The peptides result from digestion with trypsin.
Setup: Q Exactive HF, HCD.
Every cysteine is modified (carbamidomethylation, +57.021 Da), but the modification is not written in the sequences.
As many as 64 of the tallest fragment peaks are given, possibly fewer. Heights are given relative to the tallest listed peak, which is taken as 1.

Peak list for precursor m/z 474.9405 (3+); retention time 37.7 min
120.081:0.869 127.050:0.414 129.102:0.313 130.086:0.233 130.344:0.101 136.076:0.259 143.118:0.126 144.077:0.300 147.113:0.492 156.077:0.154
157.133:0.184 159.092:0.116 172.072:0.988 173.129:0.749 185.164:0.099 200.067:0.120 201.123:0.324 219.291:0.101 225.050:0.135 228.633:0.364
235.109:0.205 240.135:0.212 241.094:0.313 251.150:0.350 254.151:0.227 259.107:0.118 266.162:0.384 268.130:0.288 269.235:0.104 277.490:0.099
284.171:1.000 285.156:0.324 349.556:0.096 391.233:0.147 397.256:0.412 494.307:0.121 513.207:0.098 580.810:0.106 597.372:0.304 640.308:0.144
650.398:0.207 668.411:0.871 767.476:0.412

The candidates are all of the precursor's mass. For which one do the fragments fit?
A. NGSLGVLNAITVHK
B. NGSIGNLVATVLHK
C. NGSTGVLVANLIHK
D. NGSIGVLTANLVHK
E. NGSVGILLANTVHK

Option B.

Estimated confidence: 99%
Peak annotations: y1-H2O at 129.10 | y1-NH3 at 130.09 | a2 at 144.08 | y1 at 147.11 | b2 at 172.07 | internal-SI-CO at 173.13 | internal-SI at 201.12 | b3-H2O at 241.09 | internal-LH at 251.15 | b3 at 259.11 | y2-H2O at 266.16 | y2 at 284.17 | internal-IGN at 285.16 | y3 at 397.26 | y5 at 597.37 | y6-H2O at 650.40 | y6 at 668.41 | y7 at 767.48